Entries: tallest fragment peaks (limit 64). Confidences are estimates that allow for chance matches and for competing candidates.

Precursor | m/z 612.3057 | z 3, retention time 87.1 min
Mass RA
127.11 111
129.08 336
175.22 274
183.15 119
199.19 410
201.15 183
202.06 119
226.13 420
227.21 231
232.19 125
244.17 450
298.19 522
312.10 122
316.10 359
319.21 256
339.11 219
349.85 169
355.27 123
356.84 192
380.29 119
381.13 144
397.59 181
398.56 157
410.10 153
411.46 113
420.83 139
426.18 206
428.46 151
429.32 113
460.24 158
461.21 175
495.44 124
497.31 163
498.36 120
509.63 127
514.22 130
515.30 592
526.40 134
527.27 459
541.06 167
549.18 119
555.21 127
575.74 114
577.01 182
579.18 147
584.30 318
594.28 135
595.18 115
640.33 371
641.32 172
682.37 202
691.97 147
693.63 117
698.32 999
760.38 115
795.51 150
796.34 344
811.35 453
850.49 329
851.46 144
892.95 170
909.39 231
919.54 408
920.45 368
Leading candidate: ENLAFDKS(+79.97)PLLTNHR
Estimated confidence: 99%
Modified residues: phosphorylation on S8 | Theoretical neutral mass: 1833.8775 Da | Error: +9.7 ppm | Bonds covered: 7 of 14 | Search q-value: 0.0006 | Observed mass: 1833.895 Da | Order not shown by the fragments: E1-N2, L3-S8, P9-L10
What each peak is: 527.27 y4, 244.17 b2, 640.33 y5, 796.34 y13^2, 850.49 y7, 175.22 y1, 426.18 y3, 641.32 y5 iso1, 460.24 y8-H3PO4^2, 410.10 b4-H2O or b7^2, 851.46 y7 iso1, 312.10 y2

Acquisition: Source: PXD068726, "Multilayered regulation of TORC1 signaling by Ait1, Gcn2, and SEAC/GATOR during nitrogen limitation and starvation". Sample: Saccharomyces cerevisiae. The sample was digested using trypsin. Source instrument: Orbitrap Fusion Lumos. Fragment m/z values are accurate only to about 0.5.